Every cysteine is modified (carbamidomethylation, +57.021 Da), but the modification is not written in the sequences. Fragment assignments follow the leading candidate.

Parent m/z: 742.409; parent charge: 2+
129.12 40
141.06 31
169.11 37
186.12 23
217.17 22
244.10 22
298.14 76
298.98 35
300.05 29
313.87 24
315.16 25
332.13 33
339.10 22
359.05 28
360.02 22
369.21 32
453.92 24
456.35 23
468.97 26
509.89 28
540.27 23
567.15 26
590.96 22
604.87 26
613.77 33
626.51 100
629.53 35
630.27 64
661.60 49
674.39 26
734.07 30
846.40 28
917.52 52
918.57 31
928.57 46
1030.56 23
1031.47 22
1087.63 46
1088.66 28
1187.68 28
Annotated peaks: y1-H2O (129.12) | a2 (141.06) | b2 (169.11) | y2-H2O (186.12) | b3 (298.14) | y3-NH3 (315.16) | y3 (332.13) | a4 (369.21) | y6 (674.39) | y8 (846.40) | y9 (917.52) | y9 iso1 (918.57) | y10 (1030.56) | y11 (1087.63) | y11 iso1 (1088.66)
Interpretation: PAEVGIATATQLQGK, secure, 99%
Formula: C64H110N18O22; Calculated monoisotopic mass: 1482.8042 Da; Cleavages seen: 8 of 14; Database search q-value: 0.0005; Precursor neutral mass: 1482.803 Da; Order not fixed by the main ion series: P1-A2, T8-A9, T10-L12, Q13-K15

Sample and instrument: Digestion: trypsin. Instrument: Orbitrap Fusion, HCD. The fragment scans are low resolution (about ±0.5 m/z).